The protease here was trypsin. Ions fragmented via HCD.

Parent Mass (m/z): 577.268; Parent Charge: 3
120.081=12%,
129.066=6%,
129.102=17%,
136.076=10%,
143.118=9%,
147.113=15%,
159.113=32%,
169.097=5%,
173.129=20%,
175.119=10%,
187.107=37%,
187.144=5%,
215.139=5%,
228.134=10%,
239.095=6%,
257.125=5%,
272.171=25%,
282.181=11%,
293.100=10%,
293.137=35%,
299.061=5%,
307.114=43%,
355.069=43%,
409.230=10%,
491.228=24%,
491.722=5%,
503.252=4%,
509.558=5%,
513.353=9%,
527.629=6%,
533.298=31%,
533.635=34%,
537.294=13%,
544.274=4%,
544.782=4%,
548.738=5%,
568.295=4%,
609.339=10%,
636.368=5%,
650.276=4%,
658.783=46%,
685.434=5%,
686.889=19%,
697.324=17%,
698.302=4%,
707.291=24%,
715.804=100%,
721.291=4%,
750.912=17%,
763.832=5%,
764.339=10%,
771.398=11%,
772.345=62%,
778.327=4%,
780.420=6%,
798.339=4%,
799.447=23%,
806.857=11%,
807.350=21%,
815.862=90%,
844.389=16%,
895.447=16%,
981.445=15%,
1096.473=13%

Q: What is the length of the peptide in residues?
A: Peptide length = 14 residues.

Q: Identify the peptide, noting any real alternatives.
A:
1. VSINGYDHFC(cam)QHPR: 99%

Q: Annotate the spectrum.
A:
mz,ion
175.119,y1 +R
272.171,y2 +P
409.230,y3 +H
537.294,y4 +Q
697.324,y5 +C(cam)
844.389,y6 +F
981.445,y7 +H
491.228,y7(2+)
1096.473,y8 +D
548.738,y8(2+)
658.783,y10(2+) +GY
715.804,y11(2+) +N
772.345,y12(2+) +I
815.862,y13(2+) +S
187.107,b2 +VS
650.276,y10-17(2+)
707.291,y11-17(2+)
763.832,y12-17(2+)
806.857,y13-18(2+)
807.350,y13-17(2+)
169.097,b2-18
282.181,b3-18
159.113,a2
228.134,internal IN
120.081,immonium F
136.076,immonium Y

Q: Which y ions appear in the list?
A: y1, y2, y3, y4, y5, y6, y7, y8, y10, y11, y12 and y13.

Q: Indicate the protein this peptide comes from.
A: E3 ubiquitin-protein ligase RNF216 (RNF216, Q9NWF9), residues 705 to 718.

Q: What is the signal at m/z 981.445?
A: The peak at m/z 981.445 belongs to y7, i.e. the last 7 residues (HFCQHPR), charge 1+.

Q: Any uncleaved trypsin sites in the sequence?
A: None present.